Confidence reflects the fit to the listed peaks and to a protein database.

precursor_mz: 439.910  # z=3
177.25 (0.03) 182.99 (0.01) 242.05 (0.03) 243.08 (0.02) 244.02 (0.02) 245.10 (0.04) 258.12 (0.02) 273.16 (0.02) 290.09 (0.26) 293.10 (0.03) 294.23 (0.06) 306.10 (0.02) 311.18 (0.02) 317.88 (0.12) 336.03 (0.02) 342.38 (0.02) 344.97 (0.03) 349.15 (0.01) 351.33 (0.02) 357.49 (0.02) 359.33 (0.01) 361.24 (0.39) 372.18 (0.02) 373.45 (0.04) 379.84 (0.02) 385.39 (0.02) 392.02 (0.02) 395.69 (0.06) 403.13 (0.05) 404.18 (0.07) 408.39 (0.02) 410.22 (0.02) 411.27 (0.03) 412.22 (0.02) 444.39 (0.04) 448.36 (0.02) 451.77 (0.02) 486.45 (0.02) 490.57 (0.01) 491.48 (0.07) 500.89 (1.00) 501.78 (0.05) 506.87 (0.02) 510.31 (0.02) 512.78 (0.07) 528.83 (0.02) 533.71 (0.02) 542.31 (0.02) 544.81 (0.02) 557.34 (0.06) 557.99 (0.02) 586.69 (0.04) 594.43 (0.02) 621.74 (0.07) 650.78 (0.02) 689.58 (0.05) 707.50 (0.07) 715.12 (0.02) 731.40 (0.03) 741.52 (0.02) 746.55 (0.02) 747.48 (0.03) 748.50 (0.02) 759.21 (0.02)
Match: (cam)-FLLGGRHGEFK (0.85); none of these (0.15)
PTMs: carbamidomethylation on the N-terminus
Monoisotopic mass: 1316.6990 Da
Explained intensity: 46%
Bonds covered: 5 of 10
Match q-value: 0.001
Assigned peaks:
mz,ion
290.09,a2
294.23,y2
317.88,b2
351.33,b6^2
444.39,y8^2
500.89,y9^2
512.78,b9^2
557.34,y10^2

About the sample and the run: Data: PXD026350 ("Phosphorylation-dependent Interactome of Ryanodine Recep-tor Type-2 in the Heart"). Sample from Mus musculus. Sample details: material: heart ventricle lysate. The proteins were cleaved with trypsin. Spectra from LTQ Orbitrap Discovery, fragmentation method CID. Fragment masses are of low resolution, good to about 0.5 m/z.